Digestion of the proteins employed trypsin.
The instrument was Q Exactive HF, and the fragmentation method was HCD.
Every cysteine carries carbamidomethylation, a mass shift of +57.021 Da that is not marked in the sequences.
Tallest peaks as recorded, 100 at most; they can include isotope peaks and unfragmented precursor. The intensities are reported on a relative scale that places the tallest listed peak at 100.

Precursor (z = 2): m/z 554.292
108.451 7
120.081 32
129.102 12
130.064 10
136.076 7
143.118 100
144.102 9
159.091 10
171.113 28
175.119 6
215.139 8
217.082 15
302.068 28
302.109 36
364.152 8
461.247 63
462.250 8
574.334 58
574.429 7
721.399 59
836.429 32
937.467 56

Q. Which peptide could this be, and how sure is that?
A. GITDFLAQSR (99%)

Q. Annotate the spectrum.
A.
120.081  immonium F
143.118  a2
171.113  b2
175.119  y1
215.139  int IT
217.082  int TD
364.152  int TDF
461.247  y4
462.250  y4 isotope
574.334  y5
721.399  y6
836.429  y7
937.467  y8

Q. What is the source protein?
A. Endonuclease MutS2 (mutS2, A0A3S6QP20, Liquorilactobacillus hordei), residues 754 to 763.

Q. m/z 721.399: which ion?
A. m/z 721.399 corresponds to y6, i.e. the last 6 residues (FLAQSR), charge 1+.

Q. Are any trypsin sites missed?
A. Missed cleavages: none.

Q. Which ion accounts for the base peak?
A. Assignment for m/z 143.118: a2, i.e. the first 2 residues (GI), charge 1+, minus CO.